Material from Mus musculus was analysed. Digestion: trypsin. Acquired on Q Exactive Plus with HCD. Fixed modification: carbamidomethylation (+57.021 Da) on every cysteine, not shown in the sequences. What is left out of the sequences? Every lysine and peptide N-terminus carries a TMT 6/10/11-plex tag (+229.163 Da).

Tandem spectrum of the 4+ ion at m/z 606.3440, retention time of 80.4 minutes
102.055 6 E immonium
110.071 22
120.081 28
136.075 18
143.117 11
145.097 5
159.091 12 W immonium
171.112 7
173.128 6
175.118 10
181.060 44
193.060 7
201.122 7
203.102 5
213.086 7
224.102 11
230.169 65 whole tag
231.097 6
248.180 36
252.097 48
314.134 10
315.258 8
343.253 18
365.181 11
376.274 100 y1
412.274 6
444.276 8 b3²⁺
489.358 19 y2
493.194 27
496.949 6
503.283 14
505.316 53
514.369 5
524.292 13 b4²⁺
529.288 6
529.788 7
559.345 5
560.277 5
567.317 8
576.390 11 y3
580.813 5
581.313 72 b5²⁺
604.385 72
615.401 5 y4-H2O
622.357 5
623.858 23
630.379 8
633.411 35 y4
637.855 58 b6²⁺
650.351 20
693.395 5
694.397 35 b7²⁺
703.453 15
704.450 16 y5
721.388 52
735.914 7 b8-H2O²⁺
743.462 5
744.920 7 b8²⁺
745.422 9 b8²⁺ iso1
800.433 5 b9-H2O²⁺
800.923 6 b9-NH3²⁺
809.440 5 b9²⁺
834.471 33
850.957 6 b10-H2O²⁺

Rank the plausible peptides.
KNWCNLITETAGSLK (confidence 99%)

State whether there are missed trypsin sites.
Yes, 1: after K1.

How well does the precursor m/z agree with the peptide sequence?
Theoretical m/z = 606.3487, thus error = -7.8 ppm.